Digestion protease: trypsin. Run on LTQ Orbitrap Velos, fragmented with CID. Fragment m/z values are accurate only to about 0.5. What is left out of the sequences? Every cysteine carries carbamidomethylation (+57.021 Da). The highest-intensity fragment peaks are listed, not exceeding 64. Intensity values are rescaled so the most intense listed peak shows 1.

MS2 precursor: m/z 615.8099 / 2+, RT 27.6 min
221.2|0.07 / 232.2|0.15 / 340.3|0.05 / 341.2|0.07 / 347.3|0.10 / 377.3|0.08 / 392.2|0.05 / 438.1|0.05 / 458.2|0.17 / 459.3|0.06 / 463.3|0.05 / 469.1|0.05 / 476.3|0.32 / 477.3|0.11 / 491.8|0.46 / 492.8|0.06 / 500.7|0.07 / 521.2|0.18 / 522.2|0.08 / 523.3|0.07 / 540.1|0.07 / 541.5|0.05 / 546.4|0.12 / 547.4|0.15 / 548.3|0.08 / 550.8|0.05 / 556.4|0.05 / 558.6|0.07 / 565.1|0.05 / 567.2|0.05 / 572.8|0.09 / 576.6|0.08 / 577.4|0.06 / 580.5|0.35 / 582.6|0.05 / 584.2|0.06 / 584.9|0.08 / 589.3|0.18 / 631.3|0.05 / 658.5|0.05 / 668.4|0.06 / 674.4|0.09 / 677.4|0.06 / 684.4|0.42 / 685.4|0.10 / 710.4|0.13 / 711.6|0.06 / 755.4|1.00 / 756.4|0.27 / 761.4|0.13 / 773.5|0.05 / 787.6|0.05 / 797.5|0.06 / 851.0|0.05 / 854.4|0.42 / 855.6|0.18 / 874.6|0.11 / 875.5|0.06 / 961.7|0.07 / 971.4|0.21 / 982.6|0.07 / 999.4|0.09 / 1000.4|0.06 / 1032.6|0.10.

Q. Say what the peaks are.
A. 221.2: a2, 232.2: y2, 347.3: y3, 377.3: b3, 476.3: b4, 477.3: b4 iso1, 491.8: y9^2, 521.2: y5, 522.2: y5 iso1, 547.4: b5, 684.4: y6, 685.4: y6 iso1, 710.4: b6, 755.4: y7, 756.4: y7 iso1, 797.5: b7, 854.4: y8, 855.6: y8 iso1, 999.4: b9, 1000.4: b9 iso1

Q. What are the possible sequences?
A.
#1 TFKVAYSSDGR: very strong, 99%

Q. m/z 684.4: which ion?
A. The ion y6 accounts for m/z 684.4: the last 6 residues (YSSDGR), charge 1+.

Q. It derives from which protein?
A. Milk fat globule EGF and factor V/VIII domain containing (A0A8D1FV82), residues 221 to 231; it is shared, with other genes numbering 6.

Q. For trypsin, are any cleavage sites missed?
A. 1 skipped, after K3.